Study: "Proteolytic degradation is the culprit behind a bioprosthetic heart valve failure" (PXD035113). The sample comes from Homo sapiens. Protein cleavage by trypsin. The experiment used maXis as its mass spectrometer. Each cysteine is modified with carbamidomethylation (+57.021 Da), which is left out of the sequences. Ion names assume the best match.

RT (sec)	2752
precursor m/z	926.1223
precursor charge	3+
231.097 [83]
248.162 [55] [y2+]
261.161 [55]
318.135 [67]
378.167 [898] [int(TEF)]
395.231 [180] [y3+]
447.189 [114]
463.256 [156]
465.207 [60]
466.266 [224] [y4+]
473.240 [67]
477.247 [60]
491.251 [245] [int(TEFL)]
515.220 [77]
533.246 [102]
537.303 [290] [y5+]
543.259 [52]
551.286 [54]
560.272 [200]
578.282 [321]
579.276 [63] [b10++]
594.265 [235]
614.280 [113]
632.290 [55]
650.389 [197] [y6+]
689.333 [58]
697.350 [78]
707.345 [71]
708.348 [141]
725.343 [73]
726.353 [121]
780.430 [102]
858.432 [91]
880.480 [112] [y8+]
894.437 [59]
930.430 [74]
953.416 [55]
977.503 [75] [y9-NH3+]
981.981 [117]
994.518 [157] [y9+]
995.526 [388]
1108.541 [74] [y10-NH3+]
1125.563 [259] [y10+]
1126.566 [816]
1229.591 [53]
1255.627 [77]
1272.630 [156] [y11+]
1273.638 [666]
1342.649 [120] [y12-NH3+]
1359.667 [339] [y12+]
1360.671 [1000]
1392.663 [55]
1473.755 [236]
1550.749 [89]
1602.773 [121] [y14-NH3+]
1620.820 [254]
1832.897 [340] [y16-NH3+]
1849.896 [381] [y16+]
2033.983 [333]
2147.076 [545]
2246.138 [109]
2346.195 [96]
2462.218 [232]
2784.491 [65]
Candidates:
1. GYNYTLSKTEFLSFMNTELAAFTK (0.99)
Modified residues: none
Molecular formula: C128H190N28O39S
Precursor mass error: -0.5 ppm
Cleavages seen: 12 of 23
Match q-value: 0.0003
Source protein: Protein S100-A11 (S100A11, P31949)
Taxon: Homo sapiens
Precursor neutral mass: 2775.345 Da